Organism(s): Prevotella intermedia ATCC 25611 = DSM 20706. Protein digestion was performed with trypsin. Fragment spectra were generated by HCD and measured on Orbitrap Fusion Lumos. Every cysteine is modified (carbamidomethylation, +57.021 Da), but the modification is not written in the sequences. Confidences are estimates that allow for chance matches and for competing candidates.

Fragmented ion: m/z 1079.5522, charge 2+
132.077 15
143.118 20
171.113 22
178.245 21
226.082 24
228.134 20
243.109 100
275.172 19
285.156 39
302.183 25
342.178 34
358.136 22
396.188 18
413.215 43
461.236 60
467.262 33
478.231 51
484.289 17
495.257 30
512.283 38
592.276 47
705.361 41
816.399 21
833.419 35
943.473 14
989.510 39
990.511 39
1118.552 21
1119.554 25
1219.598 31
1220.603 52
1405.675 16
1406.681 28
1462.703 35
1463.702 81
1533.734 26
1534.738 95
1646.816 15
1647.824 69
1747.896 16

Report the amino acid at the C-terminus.
K, lysine.

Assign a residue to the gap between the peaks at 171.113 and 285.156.
The spacing comes out at 114.043. That corresponds to asparagine (N), residue mass 114.043.

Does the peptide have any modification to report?
None.

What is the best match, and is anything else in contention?
1) GLNQVIAGWTEGVQLMGEGAK - 99%

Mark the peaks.
y3 275.17, y5 461.24, y6 592.28, y7 705.36, y8 833.42, y10 989.51, y10 2+ 495.26, y11 1118.55, y12 1219.60, y13 1405.68, y14 1462.70, y15 1533.73, y16 1646.82, b2 171.11, b3 285.16, b4 413.22, b5 512.28, y8-NH3 816.40, b4-NH3 396.19, a2 143.12, a5 484.29, int. LN 228.13, int. NQ 243.11, int. NQV 342.18, y10 isotope 990.51, y11 isotope 1119.55

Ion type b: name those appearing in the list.
b2, b3, b4 and b5.